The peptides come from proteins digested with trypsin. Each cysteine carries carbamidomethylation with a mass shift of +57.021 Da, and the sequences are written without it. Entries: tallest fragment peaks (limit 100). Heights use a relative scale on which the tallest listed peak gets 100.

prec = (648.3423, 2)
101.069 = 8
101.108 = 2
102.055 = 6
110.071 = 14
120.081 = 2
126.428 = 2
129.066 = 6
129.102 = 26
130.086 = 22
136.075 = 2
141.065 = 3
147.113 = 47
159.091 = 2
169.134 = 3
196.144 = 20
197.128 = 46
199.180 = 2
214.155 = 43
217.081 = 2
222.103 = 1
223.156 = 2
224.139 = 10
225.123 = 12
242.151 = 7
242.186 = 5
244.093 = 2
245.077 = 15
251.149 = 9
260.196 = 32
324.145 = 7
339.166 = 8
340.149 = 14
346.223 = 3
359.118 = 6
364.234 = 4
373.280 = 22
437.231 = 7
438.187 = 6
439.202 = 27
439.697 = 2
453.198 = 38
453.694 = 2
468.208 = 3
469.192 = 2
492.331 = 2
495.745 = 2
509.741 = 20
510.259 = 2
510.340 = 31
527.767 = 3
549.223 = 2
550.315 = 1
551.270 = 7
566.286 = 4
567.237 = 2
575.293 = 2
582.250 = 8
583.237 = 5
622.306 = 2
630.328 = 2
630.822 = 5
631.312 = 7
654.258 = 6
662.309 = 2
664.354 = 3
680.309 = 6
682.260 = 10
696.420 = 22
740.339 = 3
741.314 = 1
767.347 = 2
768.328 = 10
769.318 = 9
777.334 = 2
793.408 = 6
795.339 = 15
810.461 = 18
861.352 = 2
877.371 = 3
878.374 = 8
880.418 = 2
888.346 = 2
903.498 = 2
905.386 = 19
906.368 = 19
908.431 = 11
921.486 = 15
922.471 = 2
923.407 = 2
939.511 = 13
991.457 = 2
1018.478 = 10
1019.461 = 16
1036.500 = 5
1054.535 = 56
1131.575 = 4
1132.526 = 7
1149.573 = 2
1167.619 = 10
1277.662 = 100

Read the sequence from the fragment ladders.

Converting the precursor at m/z 648.3423 (2+) to neutral mass gives 1294.670 Da.

Starting from water plus a proton (19.018), the y series reads from the C-terminus:
y1 147.113: +128.095 = K
y2 260.196: +113.083 = L/I
y3 373.280: +113.084 = L/I
y4 510.340: +137.060 = H
y5 696.420: +186.080 = W
y6 810.461: +114.041 = N
y7 939.511: +129.050 = E
y8 1054.535: +115.024 = D
y9 1167.619: +113.084 = L/I
The last y ion falls 128.06 short of MH+, which corresponds to Q

b fragments, read from the N-terminus, starting with one proton (1.007):
b2 242.151: +241.144 = possibly L/I + Q
b 923.407: +681.256 = a stretch of undetermined residues
b 1036.500: +113.093 = L/I
b 1149.573: +113.073 = L/I
MH+ less water exceeds the last b ion by 128.09, corresponding to K

This spectrum was matched to QLDENWHLLK, which has a computed mass of 1294.667 Da. Note that the steps do not separate L from I.

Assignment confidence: 99%
Fragment annotation: Imm-K (101.108); Imm-E (102.055); Imm-H (110.071); y1-H2O (129.102); y1-NH3 (130.086); y1 (147.113); Imm-W (159.091); a2 (214.155); int(DE-CO) (217.081); int(HL-CO) (223.156); b2-H2O (224.139); b2-NH3 (225.123); b2 (242.151); y2-H2O (242.186); int(EN) (244.093); int(DE) (245.077); int(HL) (251.149); y2 (260.196); int(WH) (324.145); b3-H2O (339.166); b3-NH3 (340.149); int(DEN) (359.118); int(HLL) (364.234); y3 (373.280); int(WHL) (437.231); int(NWH) (438.187); b7-H2O++ (453.198); b7-NH3++ (453.694); b4-H2O (468.208); b4-NH3 (469.192); y4-H2O (492.331); b8-H2O++ (509.741); y4 (510.340); y8++ (527.767); int(WHLL) (550.315); b9-H2O++ (566.286); int(ENWH) (567.237); b9++ (575.293); b5-H2O (582.250); b5-NH3 (583.237); y5 (696.420); b6-H2O (768.328); b6-NH3 (769.318); y6 (810.461); b7-H2O (905.386); b7-NH3 (906.368); y7-H2O (921.486); y7-NH3 (922.471); b7 (923.407); y7 (939.511); b8-H2O (1018.478); b8-NH3 (1019.461); b8 (1036.500); y8 (1054.535); b9-H2O (1131.575); b9-NH3 (1132.526); b9 (1149.573); y9 (1167.619)